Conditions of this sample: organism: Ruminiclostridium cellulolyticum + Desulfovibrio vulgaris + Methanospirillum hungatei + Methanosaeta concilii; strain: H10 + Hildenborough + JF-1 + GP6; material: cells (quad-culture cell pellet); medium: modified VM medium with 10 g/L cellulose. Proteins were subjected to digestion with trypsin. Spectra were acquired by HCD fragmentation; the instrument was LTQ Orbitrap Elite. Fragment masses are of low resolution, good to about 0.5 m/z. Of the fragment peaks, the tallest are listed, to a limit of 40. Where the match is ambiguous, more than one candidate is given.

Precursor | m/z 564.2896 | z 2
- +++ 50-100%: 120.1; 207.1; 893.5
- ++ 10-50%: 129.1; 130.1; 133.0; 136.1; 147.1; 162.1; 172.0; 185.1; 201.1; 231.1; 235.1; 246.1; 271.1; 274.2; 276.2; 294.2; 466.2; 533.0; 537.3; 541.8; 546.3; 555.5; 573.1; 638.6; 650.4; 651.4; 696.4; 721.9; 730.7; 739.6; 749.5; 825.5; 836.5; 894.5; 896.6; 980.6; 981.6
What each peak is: 129.1 -> y1-18, 147.1 -> y1, 207.1 -> a2, 235.1 -> b2, 274.2 -> b3-18, 276.2 -> y2-18, 294.2 -> y2, 466.2 -> y4, 537.3 -> y5, 555.5 -> p-18^2, 650.4 -> y6, 651.4 -> y6 M+1, 749.5 -> y7, 836.5 -> y8, 893.5 -> y9, 894.5 -> y9 M+1, 980.6 -> y10
Peptide candidates:
#1 FSGSVIAGDFK (99%)
Modifications: none
Formula: C52H78N12O16
Mass error: -1.1 ppm
Intensity explained: 50%
Cleavages seen: 9 of 10
From protein: Peptidase S74 domain-containing protein (Ccel_1519, B8I245)
Organism: Ruminiclostridium cellulolyticum
Observed mass: 1126.565 Da
Stretches of unproven order: G8-D9